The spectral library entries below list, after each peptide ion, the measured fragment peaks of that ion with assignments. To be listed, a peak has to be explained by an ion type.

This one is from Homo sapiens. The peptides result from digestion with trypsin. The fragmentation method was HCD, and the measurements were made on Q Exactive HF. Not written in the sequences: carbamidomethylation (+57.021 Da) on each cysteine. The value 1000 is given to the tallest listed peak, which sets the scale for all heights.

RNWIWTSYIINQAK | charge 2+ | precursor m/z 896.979
1. 129.102 -- 394 (y1-H2O)
2. 130.086 -- 192 (y1-NH3)
3. 136.076 -- 467 (immonium Y)
4. 147.113 -- 350 (y1)
5. 201.123 -- 553 (y2-NH3)
6. 218.150 -- 373 (y2)
7. 328.197 -- 200 (y3-H2O)
8. 329.181 -- 396 (y3-NH3)
9. 346.209 -- 241 (y3)
10. 443.221 -- 269 (y4-NH3)
11. 460.251 -- 603 (y4)
12. 570.315 -- 308 (b4)
13. 573.336 -- 292 (y5)
14. 756.393 -- 273 (b5)
15. 857.440 -- 224 (b6)
16. 888.467 -- 515 (precursor-NH3 2+)
17. 926.467 -- 231 (b7-H2O)
18. 927.469 -- 239 (b7-H2O 13C)
19. 1079.542 -- 250 (a8)
20. 1107.532 -- 982 (b8)
21. 1192.623 -- 525 (a9)
22. 1220.617 -- 1000 (b9)
23. 1305.709 -- 583 (a10)
24. 1333.699 -- 641 (b10)
25. 1447.746 -- 441 (b11)
26. 1448.746 -- 447 (b11 13C)
Match confidence: confident